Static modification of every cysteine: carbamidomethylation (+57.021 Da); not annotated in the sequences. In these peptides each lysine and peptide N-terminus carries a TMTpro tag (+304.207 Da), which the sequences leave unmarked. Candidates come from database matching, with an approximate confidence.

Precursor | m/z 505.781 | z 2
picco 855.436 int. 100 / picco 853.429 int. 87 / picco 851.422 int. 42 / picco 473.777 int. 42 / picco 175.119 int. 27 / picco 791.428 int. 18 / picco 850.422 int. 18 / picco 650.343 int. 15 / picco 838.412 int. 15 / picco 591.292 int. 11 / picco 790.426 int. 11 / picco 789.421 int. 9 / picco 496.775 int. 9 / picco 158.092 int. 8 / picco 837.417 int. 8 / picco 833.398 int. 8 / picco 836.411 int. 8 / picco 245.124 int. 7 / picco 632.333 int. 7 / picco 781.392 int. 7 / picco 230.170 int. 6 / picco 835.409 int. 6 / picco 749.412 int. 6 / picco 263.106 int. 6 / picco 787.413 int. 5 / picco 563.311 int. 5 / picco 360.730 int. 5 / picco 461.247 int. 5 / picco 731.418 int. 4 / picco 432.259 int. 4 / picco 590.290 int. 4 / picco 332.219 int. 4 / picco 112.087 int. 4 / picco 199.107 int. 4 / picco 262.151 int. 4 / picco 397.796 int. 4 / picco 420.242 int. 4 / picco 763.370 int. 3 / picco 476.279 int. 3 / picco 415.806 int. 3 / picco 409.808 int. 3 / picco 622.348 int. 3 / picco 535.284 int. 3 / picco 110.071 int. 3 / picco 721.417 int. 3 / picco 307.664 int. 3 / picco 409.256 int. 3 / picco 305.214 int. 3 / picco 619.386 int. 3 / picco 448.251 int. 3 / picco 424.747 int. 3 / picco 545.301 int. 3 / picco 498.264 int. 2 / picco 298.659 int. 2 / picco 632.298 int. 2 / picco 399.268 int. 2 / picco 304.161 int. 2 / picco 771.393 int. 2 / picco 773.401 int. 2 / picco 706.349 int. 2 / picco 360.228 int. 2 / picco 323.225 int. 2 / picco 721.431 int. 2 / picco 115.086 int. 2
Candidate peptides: {"GNSSVSR": 0.99}
Theoretical neutral mass: 1009.5477 Da | Bond coverage: 5 of 6 | From protein: HEAT repeat-containing protein 5A (Heatr5a, Q5PRF0) | Species: Mus musculus | Measured neutral mass: 1009.547 Da | Residues the ladder does not order: G1-N2
Peaks accounted for:
  175.119 y1 +R
  262.151 y2 +S
  448.251 y4 +SV
  535.284 y5 +S
  476.279 b2 +GN
  563.311 b3 +S
  650.343 b4 +S
  749.412 b5 +V
  158.092 y1-17
  245.124 y2-17
  632.298 y6-17
  545.301 b3-18
  632.333 b4-18
  622.348 a4
  721.417 a5
  496.775 precursor-18(2+)
  112.087 imm. R-17
  305.214 tag ion

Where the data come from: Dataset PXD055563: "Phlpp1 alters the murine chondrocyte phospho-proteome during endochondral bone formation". The sample is from Mus musculus. Sample details: material: chondrocytes; extract: total protein (unenriched); fraction: 05. Cleaved with trypsin. Data were collected on Orbitrap Fusion Lumos.